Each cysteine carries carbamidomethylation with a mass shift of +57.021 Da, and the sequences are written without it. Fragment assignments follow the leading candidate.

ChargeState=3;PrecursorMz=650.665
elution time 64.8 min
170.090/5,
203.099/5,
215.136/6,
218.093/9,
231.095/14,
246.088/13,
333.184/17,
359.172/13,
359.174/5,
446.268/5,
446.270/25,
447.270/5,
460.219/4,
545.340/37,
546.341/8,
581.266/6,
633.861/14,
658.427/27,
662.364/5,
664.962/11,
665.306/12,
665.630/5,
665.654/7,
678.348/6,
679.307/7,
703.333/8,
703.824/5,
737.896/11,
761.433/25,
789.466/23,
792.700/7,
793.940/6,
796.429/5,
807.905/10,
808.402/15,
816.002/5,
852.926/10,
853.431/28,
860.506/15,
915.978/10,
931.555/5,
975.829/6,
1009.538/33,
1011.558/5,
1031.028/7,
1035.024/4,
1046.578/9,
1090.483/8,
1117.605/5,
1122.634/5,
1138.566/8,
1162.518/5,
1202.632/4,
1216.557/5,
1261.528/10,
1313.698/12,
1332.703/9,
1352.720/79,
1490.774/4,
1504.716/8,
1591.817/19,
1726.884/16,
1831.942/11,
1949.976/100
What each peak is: 333.184 y_3 | 446.270 y_4 | 545.340 y_5 | 658.427 y_6 | 789.466 y_7 | 860.506 y_8 | 931.555 y_9 | 1046.578 y_10 | 1117.605 y_11 | 1332.703 y_13 | 1490.774 y_15 | 1591.817 y_16 | 246.088 b_2 | 359.174 b_3 | 460.219 b_4 | 1090.483 b_11 | 1504.716 b_15 | 218.093 a_2 | 1949.976 p | 447.270 y_4 isotope | 546.341 y_5 isotope
Interpretation: NMITGTSQADAAMLVISAR
Posterior probability: 0.99
Cleavages seen: 13 of 18; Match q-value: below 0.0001; Protein match: Elongation factor 1-alpha (tuf, A0A1N5VKZ6); Protein's organism: Cuniculiplasma divulgatum; Measured neutral mass: 1948.973 Da; Order not fixed by the main ion series: N1-M2, G5-T6, S7-Q8, S17-R19

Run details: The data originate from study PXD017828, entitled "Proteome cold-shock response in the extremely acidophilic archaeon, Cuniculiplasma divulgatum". The sample is from Cuniculiplasma divulgatum. Recorded for this sample: strain: S5 (JCM 30642T); material: cells; medium: modified DSMZ medium 88. The peptides come from proteins digested with trypsin.